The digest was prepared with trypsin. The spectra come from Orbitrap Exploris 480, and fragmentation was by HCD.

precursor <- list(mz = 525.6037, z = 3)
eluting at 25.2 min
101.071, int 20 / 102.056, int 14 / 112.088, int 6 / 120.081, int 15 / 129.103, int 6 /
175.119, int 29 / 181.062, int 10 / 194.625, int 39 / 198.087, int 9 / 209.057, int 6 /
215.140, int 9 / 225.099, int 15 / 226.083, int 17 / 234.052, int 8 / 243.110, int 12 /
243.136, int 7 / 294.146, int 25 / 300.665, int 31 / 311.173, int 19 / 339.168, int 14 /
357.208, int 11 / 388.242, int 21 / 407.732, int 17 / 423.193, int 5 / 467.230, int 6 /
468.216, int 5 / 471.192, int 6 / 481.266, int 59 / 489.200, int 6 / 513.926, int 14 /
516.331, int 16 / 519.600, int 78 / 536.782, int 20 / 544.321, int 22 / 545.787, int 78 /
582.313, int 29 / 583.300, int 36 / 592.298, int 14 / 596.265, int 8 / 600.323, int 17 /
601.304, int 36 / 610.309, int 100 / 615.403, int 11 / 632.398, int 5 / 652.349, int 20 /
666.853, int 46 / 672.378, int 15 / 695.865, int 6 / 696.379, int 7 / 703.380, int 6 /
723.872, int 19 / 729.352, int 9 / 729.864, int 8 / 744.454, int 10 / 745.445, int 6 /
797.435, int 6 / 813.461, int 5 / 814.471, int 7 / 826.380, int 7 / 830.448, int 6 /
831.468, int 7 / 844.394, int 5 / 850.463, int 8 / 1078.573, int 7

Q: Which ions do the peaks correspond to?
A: y1 at 175.12, y3 at 388.24, y3²⁺ at 194.63, y5 at 600.32, y5²⁺ at 300.67, y6²⁺ at 357.21, y7²⁺ at 407.73, y8²⁺ at 481.27, y9²⁺ at 545.79, y10²⁺ at 610.31, y11²⁺ at 666.85, y12²⁺ at 723.87, b2 at 243.11, y4-H2O²⁺ at 243.14, y5-H2O at 582.31, y5-NH3 at 583.30, y6-NH3 at 696.38, y7-NH3 at 797.44, y9-H2O²⁺ at 536.78, y10-H2O²⁺ at 601.30, b2-H2O at 225.10, b2-NH3 at 226.08, b3-NH3 at 339.17, b4-H2O at 467.23, b4-NH3 at 468.22, b5-H2O at 596.27, b7-H2O at 844.39, a1 at 101.07, precursor-H2O³⁺ at 519.60, internal TL at 215.14, immonium E at 102.06, immonium R-NH3 at 112.09, immonium F at 120.08

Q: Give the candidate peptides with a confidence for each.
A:
  QNIEEFTLPDGRR [0.99]

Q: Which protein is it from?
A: Adenosylhomocysteinase (ahcY, A0A6N7IP92, Desulfofundulus thermobenzoicus), residues 317 to 329 (shared; other genes: 1).

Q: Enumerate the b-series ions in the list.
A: b2.